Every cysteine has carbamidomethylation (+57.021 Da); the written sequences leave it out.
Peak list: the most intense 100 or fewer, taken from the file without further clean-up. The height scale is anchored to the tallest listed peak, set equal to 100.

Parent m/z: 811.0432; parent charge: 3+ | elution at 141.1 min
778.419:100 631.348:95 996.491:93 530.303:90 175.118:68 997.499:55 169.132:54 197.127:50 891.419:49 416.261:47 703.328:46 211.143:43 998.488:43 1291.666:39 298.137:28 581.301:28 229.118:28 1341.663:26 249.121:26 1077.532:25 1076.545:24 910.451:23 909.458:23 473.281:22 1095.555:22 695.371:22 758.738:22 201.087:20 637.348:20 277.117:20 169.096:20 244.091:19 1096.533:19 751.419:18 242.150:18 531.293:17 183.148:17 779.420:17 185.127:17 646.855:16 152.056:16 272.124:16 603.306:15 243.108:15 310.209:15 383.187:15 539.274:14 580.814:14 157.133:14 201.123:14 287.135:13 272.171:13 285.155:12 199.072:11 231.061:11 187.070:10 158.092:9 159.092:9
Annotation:
- 175.118: y1+
- 416.261: y4+
- 473.281: y5+
- 530.303: y6+
- 631.348: y7+
- 778.419: y8+
- 909.458: y9+
- 996.491: y10+
- 1095.555: y11+
- 277.117: b2+
- 158.092: y1-NH3+
- 539.274: y11-H2O++
- 249.121: a2+
- 157.133: internal-AL-CO
- 185.127: internal-AL
- 242.150: internal-GAL
- 243.108: internal-GQG
- 285.155: internal-GIGG
- 287.135: internal-TGGA
- 779.420: y8+ isotope
- 997.499: y10+ isotope
Shortlist:
#1 EFMEQAGQGIGGMVSMFTGGALGR 90%
Mods: none; Elemental formula: C103H163N29O33S3; Matched intensity: 47%; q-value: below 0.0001; Protein: Protein translocase subunit SecY (secY, Q5LW37); Taxon: Ruegeria pomeroyi; Observed mass: 2430.108 Da; Order not fixed by the main ion series: E1-F2, M3-M13, A21-G23

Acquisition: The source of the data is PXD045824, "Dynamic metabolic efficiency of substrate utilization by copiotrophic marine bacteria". Species in the dataset: Alteromonas macleodii and Ruegeria pomeroyi DSS-3. The sample: strain: DSS-3; material: cells; medium: acetate. Proteins were cut into peptides with trypsin. MS used: Orbitrap Fusion.